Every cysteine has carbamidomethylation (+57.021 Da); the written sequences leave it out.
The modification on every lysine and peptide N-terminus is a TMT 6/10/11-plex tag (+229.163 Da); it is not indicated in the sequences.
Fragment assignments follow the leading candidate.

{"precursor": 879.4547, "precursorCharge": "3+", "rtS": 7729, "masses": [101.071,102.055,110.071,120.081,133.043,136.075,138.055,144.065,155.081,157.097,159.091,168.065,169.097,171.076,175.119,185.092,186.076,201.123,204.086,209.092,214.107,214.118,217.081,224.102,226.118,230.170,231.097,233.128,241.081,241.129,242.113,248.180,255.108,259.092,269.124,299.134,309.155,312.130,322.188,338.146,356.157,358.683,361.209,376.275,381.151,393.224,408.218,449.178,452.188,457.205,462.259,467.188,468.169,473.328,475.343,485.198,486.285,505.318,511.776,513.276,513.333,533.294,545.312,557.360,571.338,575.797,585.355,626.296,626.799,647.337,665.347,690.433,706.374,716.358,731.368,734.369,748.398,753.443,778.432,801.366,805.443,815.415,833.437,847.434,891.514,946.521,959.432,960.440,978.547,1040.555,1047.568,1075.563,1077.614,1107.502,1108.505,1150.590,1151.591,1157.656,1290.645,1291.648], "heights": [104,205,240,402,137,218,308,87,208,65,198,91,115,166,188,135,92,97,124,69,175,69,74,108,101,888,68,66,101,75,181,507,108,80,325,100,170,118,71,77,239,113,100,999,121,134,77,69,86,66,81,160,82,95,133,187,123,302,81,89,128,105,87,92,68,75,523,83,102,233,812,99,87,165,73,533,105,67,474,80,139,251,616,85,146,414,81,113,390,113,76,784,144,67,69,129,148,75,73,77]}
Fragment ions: 376.275 y_1; 505.318 y_2; 665.347 y_3; 778.432 y_4; 891.514 y_5; 978.547 y_6; 1077.614 y_7; 361.209 b_1; 462.259 b_2; 533.294 b_3; 647.337 b_4; 734.369 b_5; 833.437 b_6; 946.521 b_7; 1075.563 b_8; 716.358 b_5-H2O; 706.374 a_5; 805.443 a_6; 1047.568 a_8; 269.124 int PGN; 356.157 int PGNS; 485.198 int PGNSE; 102.055 Imm-E; 133.043 Imm-C(cam); 230.170 intact tag
Rank 1: MTANSVLEPGNSEVSLICEK (prob. 99%)
Mods: only the fixed ones
Elemental formula: C106[13C]8H192N26[15N]2O38S2
Calculated mass: 2635.3603 Da
Explained intensity: 48%
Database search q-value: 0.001
Organism: Mus musculus
Observed mass: 2635.342 Da

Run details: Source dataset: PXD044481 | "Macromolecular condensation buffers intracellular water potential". Organism: Mus musculus. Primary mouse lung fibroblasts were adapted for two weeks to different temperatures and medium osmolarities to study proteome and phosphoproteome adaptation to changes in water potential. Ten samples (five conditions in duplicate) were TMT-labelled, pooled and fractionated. Conditions of this sample: material: primary lung fibroblasts; tmt channels: control, hypoosmotic, hyperosmotic, low temperature, high temperature (duplicates) mixed in one run. The peptides result from digestion with trypsin. The instrument in this experiment was Q Exactive; ions were fragmented by HCD.